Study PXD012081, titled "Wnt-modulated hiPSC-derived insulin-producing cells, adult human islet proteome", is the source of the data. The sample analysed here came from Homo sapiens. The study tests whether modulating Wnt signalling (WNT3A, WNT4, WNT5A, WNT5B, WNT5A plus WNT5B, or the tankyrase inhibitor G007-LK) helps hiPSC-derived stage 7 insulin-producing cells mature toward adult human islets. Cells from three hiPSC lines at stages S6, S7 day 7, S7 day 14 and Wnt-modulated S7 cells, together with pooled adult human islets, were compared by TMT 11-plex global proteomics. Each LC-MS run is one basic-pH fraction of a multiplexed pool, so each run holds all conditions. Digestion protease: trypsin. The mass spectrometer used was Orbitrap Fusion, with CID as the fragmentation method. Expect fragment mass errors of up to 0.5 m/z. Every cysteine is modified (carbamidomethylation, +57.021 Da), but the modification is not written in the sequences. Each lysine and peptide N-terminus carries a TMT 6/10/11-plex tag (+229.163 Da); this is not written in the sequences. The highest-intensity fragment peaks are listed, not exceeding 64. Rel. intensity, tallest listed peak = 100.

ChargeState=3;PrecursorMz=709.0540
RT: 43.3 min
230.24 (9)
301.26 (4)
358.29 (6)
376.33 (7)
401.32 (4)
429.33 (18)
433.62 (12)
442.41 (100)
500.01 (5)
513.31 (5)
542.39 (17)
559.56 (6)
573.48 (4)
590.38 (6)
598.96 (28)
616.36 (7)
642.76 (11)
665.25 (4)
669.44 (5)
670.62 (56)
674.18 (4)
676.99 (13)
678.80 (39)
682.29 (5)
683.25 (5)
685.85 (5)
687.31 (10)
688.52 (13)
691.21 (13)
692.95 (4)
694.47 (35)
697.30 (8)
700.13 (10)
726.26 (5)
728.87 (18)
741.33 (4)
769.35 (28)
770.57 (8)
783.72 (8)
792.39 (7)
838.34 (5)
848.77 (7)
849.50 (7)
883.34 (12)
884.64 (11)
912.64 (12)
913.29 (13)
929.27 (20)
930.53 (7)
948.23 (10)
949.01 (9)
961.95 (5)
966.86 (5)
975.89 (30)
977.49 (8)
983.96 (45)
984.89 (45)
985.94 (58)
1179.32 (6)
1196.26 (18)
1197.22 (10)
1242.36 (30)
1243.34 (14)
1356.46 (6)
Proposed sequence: AGALQVCPTDSYTKR, secure
PTMs: only the fixed ones | Molecular formula: C86[13C]8H155N23[15N]2O28S | Precursor error: -0.1 ppm | Backbone bonds with an ion: 10 of 14 | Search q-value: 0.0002 | Protein: Talin-2 (TLN2, Q9Y4G6) | Species: Homo sapiens
Peak identities: y5++ = 442.41 | y9++ = 678.80 | b14++ = 975.89 | b10+ = 1242.36 | y8++ = 598.96 | b6+ = 769.35 | b7+ = 929.27 | y10++ = 728.87 | y8+ = 1196.26 | b3+ = 429.33 | b4+ = 542.39 | b10+ 13C = 1243.34 | y14++ = 913.29 | y5+ = 883.34 | y13++ = 884.64 | y8+ 13C = 1197.22 | y11-NH3++ or y11-H2O++ = 783.72 | y11++ = 792.39 | y12++ = 848.77 | y3-NH3+ = 616.36 | y9+ = 1356.46 | b2+ = 358.29 | b14-H2O++ = 966.86 | b1+ = 301.26 | a6+ = 741.33 | b11++ = 665.25